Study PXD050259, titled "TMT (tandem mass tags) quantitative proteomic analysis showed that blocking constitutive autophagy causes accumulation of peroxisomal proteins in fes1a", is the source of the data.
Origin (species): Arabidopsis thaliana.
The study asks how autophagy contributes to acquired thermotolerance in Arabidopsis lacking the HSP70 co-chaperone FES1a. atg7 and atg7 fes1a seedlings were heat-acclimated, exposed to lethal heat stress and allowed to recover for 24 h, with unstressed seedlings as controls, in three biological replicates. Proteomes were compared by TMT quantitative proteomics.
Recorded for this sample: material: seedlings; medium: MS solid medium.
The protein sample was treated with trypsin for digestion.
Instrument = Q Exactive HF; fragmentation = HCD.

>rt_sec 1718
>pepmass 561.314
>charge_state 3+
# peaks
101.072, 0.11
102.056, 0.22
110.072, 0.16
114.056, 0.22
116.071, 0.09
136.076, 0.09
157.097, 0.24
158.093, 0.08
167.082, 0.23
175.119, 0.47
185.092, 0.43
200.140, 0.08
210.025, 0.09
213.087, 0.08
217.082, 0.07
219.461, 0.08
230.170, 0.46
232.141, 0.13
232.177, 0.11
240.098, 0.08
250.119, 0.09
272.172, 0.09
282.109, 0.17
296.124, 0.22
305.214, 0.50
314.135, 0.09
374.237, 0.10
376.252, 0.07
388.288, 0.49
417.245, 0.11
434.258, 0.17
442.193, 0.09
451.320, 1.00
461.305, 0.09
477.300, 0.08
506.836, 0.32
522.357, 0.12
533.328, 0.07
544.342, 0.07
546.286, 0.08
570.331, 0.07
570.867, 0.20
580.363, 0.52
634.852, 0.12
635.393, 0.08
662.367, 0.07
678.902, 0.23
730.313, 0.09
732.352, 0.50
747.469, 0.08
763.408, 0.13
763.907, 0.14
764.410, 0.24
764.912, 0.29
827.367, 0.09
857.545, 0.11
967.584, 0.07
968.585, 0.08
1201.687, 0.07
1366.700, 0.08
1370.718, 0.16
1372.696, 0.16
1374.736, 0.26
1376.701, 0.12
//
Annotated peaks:
| m/z | ion |
|---|---|
| 101.07 | Q immonium |
| 102.06 | E immonium |
| 114.06 | b1 |
| 296.12 | internal PSE-H2O |
| 305.21 | cleaved tag |
| 314.14 | internal PSE |
| 442.19 | internal PSEQ |
| 451.32 | y1 |
| 506.84 | y3 2+ |
| 570.87 | y4 2+ |
| 580.36 | y2 |
| 635.39 | y5 2+ |
| 678.90 | y6 2+ |
Candidate sequences:
1. (ac)-ADPSEQK(tmtpro)EK(tmtpro) - almost certain, 99%
Modifications: acetylation on the N-terminus, a TMTpro tag on K7 and a TMTpro tag on K9
Molecular formula: C60[13C]14H122N14[15N]4O25
Intensity explained: 33%
Precursor neutral mass: 1680.920 Da